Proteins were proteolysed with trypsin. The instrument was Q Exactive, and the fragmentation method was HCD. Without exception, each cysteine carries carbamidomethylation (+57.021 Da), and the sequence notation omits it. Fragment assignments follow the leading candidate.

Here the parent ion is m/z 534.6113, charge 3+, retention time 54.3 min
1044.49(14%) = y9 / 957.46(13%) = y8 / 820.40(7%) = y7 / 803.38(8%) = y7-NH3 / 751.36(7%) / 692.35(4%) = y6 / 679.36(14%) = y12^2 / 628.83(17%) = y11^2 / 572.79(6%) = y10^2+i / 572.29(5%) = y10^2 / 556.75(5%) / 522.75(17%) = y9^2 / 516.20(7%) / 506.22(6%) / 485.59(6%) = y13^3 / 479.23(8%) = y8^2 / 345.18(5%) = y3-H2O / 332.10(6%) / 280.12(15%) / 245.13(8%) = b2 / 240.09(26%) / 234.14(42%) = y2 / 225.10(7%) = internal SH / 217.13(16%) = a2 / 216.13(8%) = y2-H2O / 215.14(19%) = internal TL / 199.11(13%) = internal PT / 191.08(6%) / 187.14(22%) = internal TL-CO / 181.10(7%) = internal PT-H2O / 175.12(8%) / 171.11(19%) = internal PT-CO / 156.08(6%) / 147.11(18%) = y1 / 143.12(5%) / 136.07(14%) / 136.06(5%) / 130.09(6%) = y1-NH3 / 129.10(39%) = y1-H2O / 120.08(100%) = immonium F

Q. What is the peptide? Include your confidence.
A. FPTLVSHQESLESK, near certain